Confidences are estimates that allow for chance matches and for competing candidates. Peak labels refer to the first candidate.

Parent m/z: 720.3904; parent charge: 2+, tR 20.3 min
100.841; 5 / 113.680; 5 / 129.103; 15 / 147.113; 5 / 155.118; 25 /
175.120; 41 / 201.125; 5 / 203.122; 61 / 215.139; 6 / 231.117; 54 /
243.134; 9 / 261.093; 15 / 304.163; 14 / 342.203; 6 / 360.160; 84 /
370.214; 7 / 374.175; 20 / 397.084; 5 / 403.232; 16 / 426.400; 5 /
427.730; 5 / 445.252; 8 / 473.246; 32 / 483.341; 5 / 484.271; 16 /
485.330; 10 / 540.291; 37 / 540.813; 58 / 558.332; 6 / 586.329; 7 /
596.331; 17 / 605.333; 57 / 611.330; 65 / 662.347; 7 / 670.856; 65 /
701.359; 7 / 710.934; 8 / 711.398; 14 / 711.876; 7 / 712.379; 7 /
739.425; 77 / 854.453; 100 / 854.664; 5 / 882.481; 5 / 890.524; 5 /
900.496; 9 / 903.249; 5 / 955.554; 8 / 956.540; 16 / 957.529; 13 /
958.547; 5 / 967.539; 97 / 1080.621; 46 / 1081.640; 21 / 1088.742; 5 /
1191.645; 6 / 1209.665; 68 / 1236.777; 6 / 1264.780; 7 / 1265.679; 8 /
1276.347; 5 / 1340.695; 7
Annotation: {"175.120": "y1 +R", "304.163": "y2 +E", "403.232": "y3 +V", "540.291": "y4 +H", "611.330": "y5 +A", "739.425": "y6 +K", "370.214": "y6++", "854.453": "y7 +D", "427.730": "y7++", "967.539": "y8 +L", "484.271": "y8++", "1080.621": "y9 +L", "540.813": "y9++", "1209.665": "y10 +E", "605.333": "y10++", "1340.695": "y11 +M", "670.856": "y11++", "231.117": "b2 +VM", "360.160": "b3 +E", "473.246": "b4 +L", "586.329": "b5 +L", "701.359": "b6 +D", "900.496": "b8 +KA", "1191.645": "y10-H2O", "596.331": "y10-H2O++", "662.347": "y11-NH3++", "882.481": "b8-H2O", "203.122": "a2", "445.252": "a4", "558.332": "a5", "711.876": "precursor-NH3++", "215.139": "internal-EL-CO", "243.134": "internal-EL", "261.093": "internal-ME", "342.203": "internal-LLD", "374.175": "internal-MEL", "712.379": "precursor-NH3++ 13C"}
Interpretation: VMELLDKAHVER (prob. 99%)
Modifications: none; Elemental formula: C62H106N18O19S; Monoisotopic mass: 1438.7602 Da; Explained intensity: 84%; Protein: Hydroxylamine reductase (hcp, A0A1M6IQ41); Location: 94-105; Observed mass: 1438.766 Da; Order taken from the database: none

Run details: Sample organism: Desulfofundulus sp. TPOSR. Conditions of this sample: strain: TPOSR (DSM 110707); genome: GCF_011393055.1; material: cells; treatment: lactate (20 mM) as electron donor; time: mid-exponential phase. Protein digestion was performed with trypsin. The peptide ions were fragmented by HCD; the mass spectrometer was Orbitrap Exploris 480.